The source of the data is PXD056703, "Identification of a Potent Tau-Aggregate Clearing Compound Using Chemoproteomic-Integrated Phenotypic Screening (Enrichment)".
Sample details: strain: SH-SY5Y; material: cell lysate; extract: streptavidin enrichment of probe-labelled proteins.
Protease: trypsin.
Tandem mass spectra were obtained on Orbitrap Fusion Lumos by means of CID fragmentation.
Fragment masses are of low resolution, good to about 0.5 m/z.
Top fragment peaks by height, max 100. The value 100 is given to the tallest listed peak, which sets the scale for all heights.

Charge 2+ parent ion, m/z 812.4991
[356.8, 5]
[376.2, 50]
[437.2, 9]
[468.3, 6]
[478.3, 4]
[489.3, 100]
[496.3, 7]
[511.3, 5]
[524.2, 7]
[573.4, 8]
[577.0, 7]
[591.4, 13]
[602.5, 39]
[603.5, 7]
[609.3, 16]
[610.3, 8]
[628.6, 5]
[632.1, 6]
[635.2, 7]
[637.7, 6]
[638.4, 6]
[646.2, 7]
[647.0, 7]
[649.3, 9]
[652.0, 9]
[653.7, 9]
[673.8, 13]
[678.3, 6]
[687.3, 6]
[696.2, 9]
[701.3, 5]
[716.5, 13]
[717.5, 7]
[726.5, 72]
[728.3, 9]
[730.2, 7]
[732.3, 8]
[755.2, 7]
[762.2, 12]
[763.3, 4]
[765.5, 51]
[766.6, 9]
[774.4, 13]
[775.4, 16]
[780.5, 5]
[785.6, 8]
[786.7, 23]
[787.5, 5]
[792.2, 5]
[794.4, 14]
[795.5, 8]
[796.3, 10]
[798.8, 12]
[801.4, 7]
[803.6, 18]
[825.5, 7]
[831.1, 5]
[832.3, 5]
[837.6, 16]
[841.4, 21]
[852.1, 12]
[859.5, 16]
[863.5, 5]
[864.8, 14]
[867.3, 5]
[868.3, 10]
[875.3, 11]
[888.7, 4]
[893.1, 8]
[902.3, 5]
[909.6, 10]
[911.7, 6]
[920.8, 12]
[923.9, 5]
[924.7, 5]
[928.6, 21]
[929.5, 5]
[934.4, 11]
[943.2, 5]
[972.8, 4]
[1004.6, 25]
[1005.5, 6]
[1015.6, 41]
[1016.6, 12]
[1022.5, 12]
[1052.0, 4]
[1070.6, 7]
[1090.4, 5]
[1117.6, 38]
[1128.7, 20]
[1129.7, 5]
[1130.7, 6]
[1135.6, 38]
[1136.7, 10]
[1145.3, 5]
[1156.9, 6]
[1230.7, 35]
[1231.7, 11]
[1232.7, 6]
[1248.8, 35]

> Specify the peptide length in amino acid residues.
Residues: 12.

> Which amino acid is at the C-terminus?
That is lysine (K).

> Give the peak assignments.
376.2 (y1 +K[TMT6plex]), 489.3 (y2 +I), 602.5 (y3 +L), 765.5 (y4 +Y), 928.6 (y5 +Y), 1015.6 (y6 +S), 1128.7 (y7 +L), 726.5 (y10²⁺ +PLL), 762.2 (y11²⁺ +A), 496.3 (b5), 609.3 (b6 +L), 859.5 (b8 +SY), 1022.5 (b9 +Y), 1135.6 (b10 +L), 1248.8 (b11 +I), 478.3 (b5-H2O), 591.4 (b6-H2O), 841.4 (b8-H2O), 1004.6 (b9-H2O), 1117.6 (b10-H2O), 1230.7 (b11-H2O), 468.3 (a5), 803.6 (precursor-H2O²⁺), 603.5 (y3 M+1), 610.3 (b6 M+1), 766.6 (y4 M+1), 929.5 (y5 M+1), 1005.5 (b9-H2O M+1), 1016.6 (y6 M+1), 1129.7 (y7 M+1), 1136.7 (b10 M+1), 1231.7 (b11-H2O M+1)

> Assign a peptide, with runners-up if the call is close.
TAPLLLSYYLIK[TMT6plex]
Confidence in the match: near certain, 99%

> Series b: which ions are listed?
b5, b6, b8, b9, b10 and b11.

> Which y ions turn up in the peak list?
y1, y2, y3, y4, y5, y6, y7, y10 and y11.

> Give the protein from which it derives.
Nuclear pore complex protein Nup160 (NUP160, Q12769), residues 766 to 777.

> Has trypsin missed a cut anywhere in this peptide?
None were missed.